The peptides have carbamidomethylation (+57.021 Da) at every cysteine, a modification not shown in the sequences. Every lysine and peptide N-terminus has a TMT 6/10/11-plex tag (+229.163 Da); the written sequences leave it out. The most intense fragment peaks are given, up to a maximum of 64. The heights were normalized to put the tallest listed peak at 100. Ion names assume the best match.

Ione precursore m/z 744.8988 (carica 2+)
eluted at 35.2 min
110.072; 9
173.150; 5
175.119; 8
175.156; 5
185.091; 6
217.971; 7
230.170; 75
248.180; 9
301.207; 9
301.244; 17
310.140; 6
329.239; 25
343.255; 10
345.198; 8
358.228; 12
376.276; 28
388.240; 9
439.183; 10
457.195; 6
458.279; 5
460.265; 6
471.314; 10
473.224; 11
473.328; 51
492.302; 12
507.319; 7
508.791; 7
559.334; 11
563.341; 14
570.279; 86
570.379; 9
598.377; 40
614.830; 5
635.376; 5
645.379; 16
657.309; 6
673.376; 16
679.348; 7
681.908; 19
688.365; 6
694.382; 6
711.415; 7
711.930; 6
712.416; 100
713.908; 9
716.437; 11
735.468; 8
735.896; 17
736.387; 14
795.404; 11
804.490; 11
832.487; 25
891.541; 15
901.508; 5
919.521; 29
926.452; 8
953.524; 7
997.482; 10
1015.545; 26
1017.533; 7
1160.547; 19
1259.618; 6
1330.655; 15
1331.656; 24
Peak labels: {"376.276": "y1", "507.319": "y2", "635.376": "y3", "795.404": "y4", "926.452": "y5", "997.482": "y6", "1160.547": "y7", "329.239": "b1", "492.302": "b2", "563.341": "b3", "694.382": "b4", "301.244": "a1", "735.896": "precursor-H2O^2", "736.387": "precursor-NH3^2", "230.170": "cleaved tag"}
Best candidate: VYAMCQMK (confidence 0.90)
Chemical formula: C59[13C]8H111N13[15N]2O16S3; Calculated mass: 1487.7704 Da; Error: +8.5 ppm; Intensity explained: 27%; Precursor neutral mass: 1487.783 Da; Order not fixed by the main ion series: none

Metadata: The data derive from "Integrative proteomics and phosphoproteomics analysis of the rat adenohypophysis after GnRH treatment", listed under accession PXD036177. Taxon: Rattus norvegicus. Experimental condition: material: adenohypophysis; multiplexed conditions: negative control and GnRH (gonadorelin) treated. Proteins were digested with trypsin. Run on Q Exactive HF, fragmented with HCD.